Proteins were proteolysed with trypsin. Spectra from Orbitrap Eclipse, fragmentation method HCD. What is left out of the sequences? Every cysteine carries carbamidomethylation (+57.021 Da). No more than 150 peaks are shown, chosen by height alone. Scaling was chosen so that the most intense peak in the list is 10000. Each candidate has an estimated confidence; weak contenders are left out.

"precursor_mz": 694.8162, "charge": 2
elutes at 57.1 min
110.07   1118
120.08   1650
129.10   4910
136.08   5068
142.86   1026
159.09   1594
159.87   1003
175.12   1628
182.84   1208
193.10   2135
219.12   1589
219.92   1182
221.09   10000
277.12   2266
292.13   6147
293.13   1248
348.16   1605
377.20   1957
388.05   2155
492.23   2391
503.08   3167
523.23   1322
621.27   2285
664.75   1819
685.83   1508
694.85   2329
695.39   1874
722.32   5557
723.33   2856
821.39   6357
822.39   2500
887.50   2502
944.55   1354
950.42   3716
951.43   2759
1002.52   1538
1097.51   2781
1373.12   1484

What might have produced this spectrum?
{"YGAFEVTEDTEK": "secure, 99%"}

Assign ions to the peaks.
y3 = 377.20, y4 = 492.23, y5 = 621.27, y6 = 722.32, y7 = 821.39, y8 = 950.42, y9 = 1097.51, b2 = 221.09, b3 = 292.13, y1-H2O = 129.10, a2 = 193.10, int FE = 277.12, int AFE = 348.16, imm(F) = 120.08, imm(Y) = 136.08, b3 isotope = 293.13, y6 isotope = 723.33, y7 isotope = 822.39, y8 isotope = 951.43

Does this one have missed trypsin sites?
Missed sites: 0.